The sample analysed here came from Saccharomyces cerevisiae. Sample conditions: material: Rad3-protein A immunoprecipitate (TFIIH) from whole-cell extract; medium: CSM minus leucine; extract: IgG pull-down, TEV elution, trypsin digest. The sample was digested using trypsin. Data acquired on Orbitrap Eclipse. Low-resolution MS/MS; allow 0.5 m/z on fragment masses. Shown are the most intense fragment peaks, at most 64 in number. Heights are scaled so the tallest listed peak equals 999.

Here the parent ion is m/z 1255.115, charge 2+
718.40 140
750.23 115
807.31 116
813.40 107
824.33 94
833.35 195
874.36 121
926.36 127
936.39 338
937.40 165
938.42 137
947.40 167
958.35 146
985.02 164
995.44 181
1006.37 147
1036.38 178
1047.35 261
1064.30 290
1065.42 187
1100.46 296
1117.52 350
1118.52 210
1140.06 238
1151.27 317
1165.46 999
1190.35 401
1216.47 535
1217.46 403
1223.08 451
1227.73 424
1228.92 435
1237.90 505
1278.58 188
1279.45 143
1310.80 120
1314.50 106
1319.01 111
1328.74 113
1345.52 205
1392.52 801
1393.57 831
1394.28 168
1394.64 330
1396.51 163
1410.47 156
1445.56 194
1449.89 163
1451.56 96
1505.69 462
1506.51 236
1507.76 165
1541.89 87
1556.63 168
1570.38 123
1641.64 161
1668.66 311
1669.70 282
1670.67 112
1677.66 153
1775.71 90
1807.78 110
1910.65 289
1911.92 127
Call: NGLLSNNQYINLTQCDTLEDLK (confidence 90%)
Monoisotopic mass: 2508.2166 Da | Intensity explained: 48% | Bonds covered: 10 of 21 | Source protein: V-type proton ATPase subunit d (VMA6, P32366) | Taxon: Saccharomyces cerevisiae | Residues the ladder does not order: N1-N6, N7-Q8, T17-K22
Marked peaks: {"718.40": "y6", "833.35": "y7", "936.39": "y8", "1064.30": "y9", "1165.46": "y10", "1278.58": "y11", "1392.52": "y12", "1505.69": "y13", "1668.66": "y14", "1910.65": "y16", "1117.52": "b10", "1445.56": "b13", "824.33": "b8-NH3", "1100.46": "b10-NH3", "1556.63": "b14-NH3", "813.40": "a8", "1047.35": "y9-NH3 or y18-H2O²⁺", "937.40": "y8 M+1", "1065.42": "y9 M+1", "1118.52": "b10 M+1", "1279.45": "y11 M+1", "1393.57": "y12 M+1", "1506.51": "y13 M+1", "1669.70": "y14 M+1"}